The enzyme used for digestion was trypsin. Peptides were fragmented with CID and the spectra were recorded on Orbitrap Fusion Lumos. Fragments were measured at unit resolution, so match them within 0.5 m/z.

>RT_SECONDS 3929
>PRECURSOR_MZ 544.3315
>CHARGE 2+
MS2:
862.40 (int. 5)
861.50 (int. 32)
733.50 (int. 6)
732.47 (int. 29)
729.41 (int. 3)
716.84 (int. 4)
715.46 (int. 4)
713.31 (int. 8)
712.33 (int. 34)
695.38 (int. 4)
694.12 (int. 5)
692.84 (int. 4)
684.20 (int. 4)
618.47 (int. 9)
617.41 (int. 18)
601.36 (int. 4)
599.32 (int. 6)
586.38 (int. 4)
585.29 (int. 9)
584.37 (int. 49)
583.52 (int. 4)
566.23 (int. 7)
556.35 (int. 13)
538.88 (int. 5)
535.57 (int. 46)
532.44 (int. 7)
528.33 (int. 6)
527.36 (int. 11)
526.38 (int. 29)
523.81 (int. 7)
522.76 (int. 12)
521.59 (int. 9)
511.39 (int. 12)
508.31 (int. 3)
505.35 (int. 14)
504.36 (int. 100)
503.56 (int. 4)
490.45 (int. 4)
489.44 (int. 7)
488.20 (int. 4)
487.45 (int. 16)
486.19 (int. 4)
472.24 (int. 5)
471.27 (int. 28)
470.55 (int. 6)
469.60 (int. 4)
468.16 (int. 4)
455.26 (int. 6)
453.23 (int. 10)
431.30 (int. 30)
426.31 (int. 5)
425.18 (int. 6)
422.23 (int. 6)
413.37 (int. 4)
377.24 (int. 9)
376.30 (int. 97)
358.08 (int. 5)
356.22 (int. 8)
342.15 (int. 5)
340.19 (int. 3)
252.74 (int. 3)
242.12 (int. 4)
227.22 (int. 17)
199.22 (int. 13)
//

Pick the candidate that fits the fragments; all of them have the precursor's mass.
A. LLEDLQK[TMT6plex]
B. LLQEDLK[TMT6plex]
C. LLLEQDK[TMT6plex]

A

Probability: 90%
Other contenders: ILEDLQK[TMT6plex], 5%
Labelled peaks (first sequence):
376.30 → y1+
504.36 → y2+
617.41 → y3+
732.47 → y4+
861.50 → y5+
431.30 → y5++
227.22 → b2+
356.22 → b3+
471.27 → b4+
584.37 → b5+
712.33 → b6+
715.46 → y4-NH3+
453.23 → b4-H2O+
695.38 → b6-NH3+
199.22 → a2+
556.35 → a5+
535.57 → prec-H2O++
377.24 → y1+ isotope
472.24 → b4+ isotope
505.35 → y2+ isotope
585.29 → b5+ isotope
618.47 → y3+ isotope
713.31 → b6+ isotope
733.50 → y4+ isotope
862.40 → y5+ isotope